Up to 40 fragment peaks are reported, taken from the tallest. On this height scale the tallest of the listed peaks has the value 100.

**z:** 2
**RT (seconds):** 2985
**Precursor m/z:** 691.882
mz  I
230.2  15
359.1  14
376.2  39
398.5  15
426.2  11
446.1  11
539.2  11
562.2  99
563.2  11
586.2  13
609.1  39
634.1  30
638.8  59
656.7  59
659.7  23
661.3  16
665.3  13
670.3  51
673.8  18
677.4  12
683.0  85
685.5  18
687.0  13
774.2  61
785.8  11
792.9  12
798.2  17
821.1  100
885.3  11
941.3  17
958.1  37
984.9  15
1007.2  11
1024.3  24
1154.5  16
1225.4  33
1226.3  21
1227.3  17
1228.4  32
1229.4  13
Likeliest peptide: (tmt)-ESYPDSVK(tmt), probability 0.99
Mods: a TMT 6/10/11-plex tag on the N-terminus and a TMT 6/10/11-plex tag on K8; Elemental formula: C56[13C]8H101N11[15N]2O20; Calculated mass: 1381.7495 Da; Matched intensity: 45%; Bond coverage: 6 of 7; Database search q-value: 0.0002; Source protein: Non-structural maintenance of chromosomes element 1 homolog (Nsmce1, Q9D720); Neutral mass: 1381.749 Da; Stretches of unproven order: S6-V7
What each peak is: y1 at 376.2 | y3 at 562.2 | y4 at 677.4 | y5 at 774.2 | y7 at 1024.3 | b1 at 359.1 | b2 at 446.1 | b3 at 609.1 | b5 at 821.1 | b7 at 1007.2 | prec-H2O^2+ at 683.0 | y3 iso1 at 563.2

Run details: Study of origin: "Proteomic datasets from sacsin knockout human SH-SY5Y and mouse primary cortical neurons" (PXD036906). The sample was taken from Mus musculus. The enzyme used for digestion was trypsin. Precursors were fragmented using CID. MS2 resolution: low (0.5 m/z tolerance).